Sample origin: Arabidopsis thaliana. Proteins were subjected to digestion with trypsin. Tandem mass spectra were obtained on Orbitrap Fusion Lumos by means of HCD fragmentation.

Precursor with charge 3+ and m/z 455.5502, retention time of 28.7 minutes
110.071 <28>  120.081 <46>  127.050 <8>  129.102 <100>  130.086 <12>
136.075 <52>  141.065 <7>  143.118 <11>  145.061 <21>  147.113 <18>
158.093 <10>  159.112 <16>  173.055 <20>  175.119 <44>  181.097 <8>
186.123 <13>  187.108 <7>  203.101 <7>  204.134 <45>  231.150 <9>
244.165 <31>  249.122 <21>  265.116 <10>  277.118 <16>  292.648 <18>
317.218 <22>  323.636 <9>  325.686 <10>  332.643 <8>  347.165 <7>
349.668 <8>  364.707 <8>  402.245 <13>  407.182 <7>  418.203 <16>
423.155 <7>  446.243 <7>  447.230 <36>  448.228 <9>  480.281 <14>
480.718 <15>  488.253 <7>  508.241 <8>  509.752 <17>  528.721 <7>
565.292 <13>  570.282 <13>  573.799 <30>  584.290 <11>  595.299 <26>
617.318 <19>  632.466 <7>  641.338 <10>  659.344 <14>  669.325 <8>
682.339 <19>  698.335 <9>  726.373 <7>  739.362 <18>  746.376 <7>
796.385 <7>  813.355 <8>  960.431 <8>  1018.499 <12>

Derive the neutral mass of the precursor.
With 1.00728 as the proton mass, (m/z − 1.00728) × 3 = 1363.629 Da.

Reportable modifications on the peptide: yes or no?
No, nothing to report.

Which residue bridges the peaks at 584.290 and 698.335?
Here the gap is 114.045, a match for asparagine (N) with its residue mass of 114.043.

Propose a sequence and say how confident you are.
* KFEFDNHGNTR (confident, 99%)

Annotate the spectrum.
110.071 = Imm-H, 120.081 = Imm-F, 158.093 = y1-NH3, 175.119 = y1, 292.648 = y5++, 349.668 = y6++, 407.182 = y7++, 447.230 = y4, 480.718 = y8++, 584.290 = y5, 698.335 = y6, 813.355 = y7, 960.431 = y8
Probable second peptide in the scan: DGGSDYLGK [z=2] - 147.113 = y1, 173.055 = b2, 204.134 = y2, 317.218 = y3, 480.281 = y4, 682.339 = y6, 739.362 = y7, 796.385 = y8